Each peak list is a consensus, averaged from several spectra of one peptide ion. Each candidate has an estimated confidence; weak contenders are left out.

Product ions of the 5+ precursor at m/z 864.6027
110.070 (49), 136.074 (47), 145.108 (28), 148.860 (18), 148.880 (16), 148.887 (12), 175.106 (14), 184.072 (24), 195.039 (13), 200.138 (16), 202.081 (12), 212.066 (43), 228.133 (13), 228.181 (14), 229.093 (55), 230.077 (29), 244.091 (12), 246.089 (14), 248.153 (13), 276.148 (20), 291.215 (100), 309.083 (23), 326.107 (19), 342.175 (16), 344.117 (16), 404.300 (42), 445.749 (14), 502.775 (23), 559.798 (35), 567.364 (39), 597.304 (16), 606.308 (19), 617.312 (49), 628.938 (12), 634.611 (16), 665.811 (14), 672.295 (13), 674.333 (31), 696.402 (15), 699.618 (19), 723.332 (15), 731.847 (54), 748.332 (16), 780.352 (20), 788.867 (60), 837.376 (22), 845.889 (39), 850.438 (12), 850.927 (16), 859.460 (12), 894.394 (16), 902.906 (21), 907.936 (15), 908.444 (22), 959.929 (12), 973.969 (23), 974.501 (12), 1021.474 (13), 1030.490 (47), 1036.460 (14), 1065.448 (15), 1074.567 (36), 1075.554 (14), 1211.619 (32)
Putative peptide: (+144.10)-MVEK(+144.10)NNNDNDNNNNNNINMDNNFIHTNYEYIK(+144.10) (0.99)
Intensity explained: 78%
Cleavages seen: 21 of 31
Interpreted peaks:
110.070 → imm H
136.074 → imm Y
145.108 → whole tag
200.138 → internal NI-CO
202.081 → internal ND-CO
228.133 → internal NI
229.093 → internal NN
230.077 → internal ND
246.089 → internal NM
248.153 → a(1)
276.148 → b(1)
291.215 → y(1)
342.175 → internal NNI
344.117 → internal NND
404.300 → y(2)
445.749 → b(5)++
502.775 → b(6)++
559.798 → b(7)++
567.364 → y(3)
597.304 → y(8)-H2O++
606.308 → y(8)++
617.312 → b(8)++
665.811 → b(9)-NH3++
674.333 → b(9)++
696.402 → y(4)
723.332 → b(10)-NH3++
731.847 → b(10)++
780.352 → b(11)-NH3++
788.867 → b(11)++
837.376 → b(12)-NH3++
845.889 → b(12)++
850.438 → y(12)++
850.927 → y(12)++ M+1
859.460 → y(5)
894.394 → b(13)-NH3++
902.906 → b(13)++
907.936 → y(13)++
908.444 → y(13)++ M+1
959.929 → b(14)++
1021.474 → y(15)-H2O++
1030.490 → y(15)++
1074.567 → y(7)
1075.554 → y(7) M+1
1211.619 → y(8)

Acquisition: Sample organism: Plasmodium falciparum. Method used for fragmentation: HCD.